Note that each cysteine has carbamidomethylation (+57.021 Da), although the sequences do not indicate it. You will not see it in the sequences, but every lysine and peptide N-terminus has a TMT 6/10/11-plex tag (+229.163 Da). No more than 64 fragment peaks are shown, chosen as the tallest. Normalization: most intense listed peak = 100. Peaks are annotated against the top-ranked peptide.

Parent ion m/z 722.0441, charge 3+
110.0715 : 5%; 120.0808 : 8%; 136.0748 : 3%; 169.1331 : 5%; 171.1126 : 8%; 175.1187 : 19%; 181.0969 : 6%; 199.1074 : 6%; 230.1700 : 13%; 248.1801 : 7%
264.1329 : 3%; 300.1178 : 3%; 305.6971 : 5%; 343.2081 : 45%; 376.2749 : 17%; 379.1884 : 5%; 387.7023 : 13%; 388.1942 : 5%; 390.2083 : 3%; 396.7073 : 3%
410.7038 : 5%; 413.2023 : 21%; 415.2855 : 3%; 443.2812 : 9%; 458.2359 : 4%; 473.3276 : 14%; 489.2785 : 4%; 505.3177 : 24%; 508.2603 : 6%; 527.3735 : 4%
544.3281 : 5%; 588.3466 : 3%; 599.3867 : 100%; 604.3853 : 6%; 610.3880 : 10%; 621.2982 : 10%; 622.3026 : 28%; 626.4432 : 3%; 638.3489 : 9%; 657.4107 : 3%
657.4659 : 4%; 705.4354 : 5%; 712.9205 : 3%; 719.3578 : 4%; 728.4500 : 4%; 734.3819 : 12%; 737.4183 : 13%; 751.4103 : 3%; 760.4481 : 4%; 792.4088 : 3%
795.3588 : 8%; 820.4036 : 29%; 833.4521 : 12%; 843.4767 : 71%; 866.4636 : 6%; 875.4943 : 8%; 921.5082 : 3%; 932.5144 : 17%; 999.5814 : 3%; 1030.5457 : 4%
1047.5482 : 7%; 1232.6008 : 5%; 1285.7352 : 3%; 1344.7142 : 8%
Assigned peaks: 175.12 y1+, 343.21 y3+, 458.24 y4+, 621.30 y5+, 734.38 y6+, 833.45 y7+, 932.51 y8+, 1047.55 y9+, 1344.71 y12+, 508.26 b2+, 622.30 b3+, 719.36 b4+, 820.40 b5+, 1232.60 b9+, 792.41 a5+, 413.20 internal PTVD, 136.07 Y immonium, 230.17 tag ion
What it could be:
1. YDNPTPTVDVVIYDPAR - very strong, 99%
Elemental formula: C95[13C]4H151N22[15N]O31
Error: +2.5 ppm
Bond coverage: 12 of 16
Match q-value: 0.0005
Observed mass: 2163.110 Da
Order taken from the database: Y1-D2, P6-V8, P15-A16

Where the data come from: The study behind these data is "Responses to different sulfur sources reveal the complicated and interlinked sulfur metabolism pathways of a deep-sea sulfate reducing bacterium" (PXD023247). The sample under study is from Oceanidesulfovibrio marinus. The sample: run type: fraction series; strain: CS1; material: cells. Protein digestion was performed with trypsin. The instrument was Q Exactive Plus, and the fragmentation method was HCD.